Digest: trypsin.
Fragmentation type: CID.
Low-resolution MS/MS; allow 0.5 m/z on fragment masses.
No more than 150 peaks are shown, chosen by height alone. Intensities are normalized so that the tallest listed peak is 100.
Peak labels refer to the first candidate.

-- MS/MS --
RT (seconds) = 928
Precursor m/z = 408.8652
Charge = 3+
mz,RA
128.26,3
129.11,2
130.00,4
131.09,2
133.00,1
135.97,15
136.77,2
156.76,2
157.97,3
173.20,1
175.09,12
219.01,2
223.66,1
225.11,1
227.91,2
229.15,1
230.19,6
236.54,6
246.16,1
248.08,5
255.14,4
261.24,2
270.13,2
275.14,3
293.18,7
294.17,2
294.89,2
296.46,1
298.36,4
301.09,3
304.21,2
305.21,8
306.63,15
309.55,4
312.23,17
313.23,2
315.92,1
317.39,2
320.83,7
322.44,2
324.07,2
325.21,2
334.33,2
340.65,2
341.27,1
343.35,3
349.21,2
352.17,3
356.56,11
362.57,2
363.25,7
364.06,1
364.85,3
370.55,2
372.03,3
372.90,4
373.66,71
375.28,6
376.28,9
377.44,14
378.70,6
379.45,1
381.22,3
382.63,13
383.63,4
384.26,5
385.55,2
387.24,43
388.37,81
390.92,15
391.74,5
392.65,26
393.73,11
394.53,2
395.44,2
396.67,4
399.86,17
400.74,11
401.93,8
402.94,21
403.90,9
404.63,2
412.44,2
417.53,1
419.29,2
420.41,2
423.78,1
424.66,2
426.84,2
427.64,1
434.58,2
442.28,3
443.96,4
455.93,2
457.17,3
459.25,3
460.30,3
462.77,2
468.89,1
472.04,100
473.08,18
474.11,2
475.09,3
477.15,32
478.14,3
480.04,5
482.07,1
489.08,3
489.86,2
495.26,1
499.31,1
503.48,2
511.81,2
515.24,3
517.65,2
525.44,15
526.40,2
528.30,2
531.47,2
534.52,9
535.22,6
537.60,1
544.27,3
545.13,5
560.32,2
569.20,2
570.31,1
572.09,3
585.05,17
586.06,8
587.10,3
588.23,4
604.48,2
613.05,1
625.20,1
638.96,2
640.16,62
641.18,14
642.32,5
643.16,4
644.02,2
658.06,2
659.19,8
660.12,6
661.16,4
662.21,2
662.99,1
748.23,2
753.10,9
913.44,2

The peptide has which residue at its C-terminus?
R (arginine).

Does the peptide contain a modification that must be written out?
Yes. Present: a TMT 6/10/11-plex tag on the N-terminus, carbamidomethylation on C2 and carbamidomethylation on C5.

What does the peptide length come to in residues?
The peptide has 7 residues.

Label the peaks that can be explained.
m/z 175.09: y(1) +R
m/z 312.23: y(2) +H
m/z 472.04: y(3) +C[+57.0215]
m/z 585.05: y(4) +I
m/z 748.23: y(5) +Y
m/z 477.15: b(2) +[+229.1629]-SC[+57.0215]
m/z 640.16: b(3) +Y
m/z 753.10: b(4) +I
m/z 377.44: b(4)(2+)
m/z 525.44: b(6)(2+) +C[+57.0215]H
m/z 402.94: precursor-H2O(3+)
m/z 135.97: imm Y
m/z 473.08: y(3) isotope
m/z 478.14: b(2) isotope
m/z 586.06: y(4) isotope
m/z 641.18: b(3) isotope

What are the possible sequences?
[+229.1629]-SC[+57.0215]YIC[+57.0215]HR
Match probability: 0.99

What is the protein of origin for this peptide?
Poly [ADP-ribose] polymerase tankyrase-1 (Tnks, Q6PFX9), residues 1234 to 1240 (shared; other genes: 1).

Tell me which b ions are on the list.
b2, b3, b4 and b6.

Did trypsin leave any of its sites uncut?
Missed sites: 0.

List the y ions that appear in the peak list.
y1, y2, y3, y4 and y5.